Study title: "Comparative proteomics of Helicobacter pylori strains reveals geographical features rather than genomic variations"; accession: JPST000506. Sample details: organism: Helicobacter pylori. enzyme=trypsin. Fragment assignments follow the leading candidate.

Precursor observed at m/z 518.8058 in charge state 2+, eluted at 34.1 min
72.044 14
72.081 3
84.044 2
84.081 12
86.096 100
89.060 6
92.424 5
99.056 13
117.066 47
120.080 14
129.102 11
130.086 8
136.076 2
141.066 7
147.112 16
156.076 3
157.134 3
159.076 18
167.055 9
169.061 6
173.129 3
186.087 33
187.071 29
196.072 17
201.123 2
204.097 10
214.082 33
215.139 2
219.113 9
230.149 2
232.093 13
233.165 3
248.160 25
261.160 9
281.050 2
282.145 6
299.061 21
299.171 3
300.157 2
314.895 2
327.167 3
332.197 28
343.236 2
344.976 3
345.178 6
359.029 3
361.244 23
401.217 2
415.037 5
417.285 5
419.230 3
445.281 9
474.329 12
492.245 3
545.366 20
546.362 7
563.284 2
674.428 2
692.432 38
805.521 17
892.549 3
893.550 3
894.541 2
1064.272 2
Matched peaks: y1 at 147.112; y2 at 248.160; y3 at 361.244; y4 at 474.329; y5 at 545.366; y6 at 692.432; y7 at 805.521; y8 at 892.549; b2 at 232.093; b3 at 345.178; b4 at 492.245; b5 at 563.284; y1-H2O at 129.102; y1-NH3 at 130.086; y2-H2O at 230.149; y3-H2O at 343.236; y6-H2O at 674.428; b2-H2O at 214.082; b3-H2O at 327.167; a1 at 117.066; a2 at 204.097; int SL-CO at 173.129; int SL at 201.123; int LT at 215.139; int FA at 219.113; int LF-CO at 233.165; int LF at 261.160; int LFA at 332.197; int SLFA at 419.230; int LFAI at 445.281; imm(K-NH3) at 84.081; imm(L/I) at 86.096; imm(F) at 120.080; y5 iso1 at 546.362; y8 iso1 at 893.550; y8 iso2 at 894.541
Best match: [+57.0215]-SSLFAILTK
Probability correct: 85%
Could also be: none in contention
Modified residues: carbamidomethylation on the N-terminus
Formula: C48H81N11O14
Calculated monoisotopic mass: 1035.5964 Da
Mass error: +0.6 ppm
Matched intensity: 69%
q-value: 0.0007
Species: Helicobacter pylori